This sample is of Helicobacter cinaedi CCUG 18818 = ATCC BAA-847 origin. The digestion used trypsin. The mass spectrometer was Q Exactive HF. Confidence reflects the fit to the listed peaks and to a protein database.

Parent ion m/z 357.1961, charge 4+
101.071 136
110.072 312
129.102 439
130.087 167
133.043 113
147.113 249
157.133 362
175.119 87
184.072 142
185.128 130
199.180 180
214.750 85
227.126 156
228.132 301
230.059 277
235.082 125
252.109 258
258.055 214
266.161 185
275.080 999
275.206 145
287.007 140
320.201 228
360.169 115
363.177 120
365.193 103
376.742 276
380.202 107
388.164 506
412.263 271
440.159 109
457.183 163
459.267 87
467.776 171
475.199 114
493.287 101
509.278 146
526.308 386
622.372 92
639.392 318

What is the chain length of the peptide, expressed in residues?
Length: 12 residues.

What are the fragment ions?
101.071,Q immonium
110.072,H immonium
129.102,y_1-H2O
130.087,y_1-NH3
133.043,a_1
147.113,y_1
157.133,internal AL-CO
185.128,internal AL
228.132,internal NL
252.109,internal NH
258.055,b_2-NH3
266.161,internal HK
275.080,b_2
275.206,y_2
320.201,y_5++
360.169,a_3
365.193,internal INH
376.742,y_6++
380.202,internal NHK
388.164,b_3
412.263,y_3
457.183,b_4-H2O
467.776,y_8-NH3++
475.199,b_4
493.287,internal INHK
509.278,y_4-NH3
526.308,y_4
622.372,y_5-NH3
639.392,y_5

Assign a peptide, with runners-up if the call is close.
1) C[Carbamidomethyl]NLSQALINHKK, probability 0.99

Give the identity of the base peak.
m/z 275.080 corresponds to b_2, i.e. the first 2 residues (CN), charge 1+.

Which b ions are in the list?
b2, b3 and b4.

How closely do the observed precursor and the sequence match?
Calculated m/z 357.1962 implies an error of -0.4 ppm.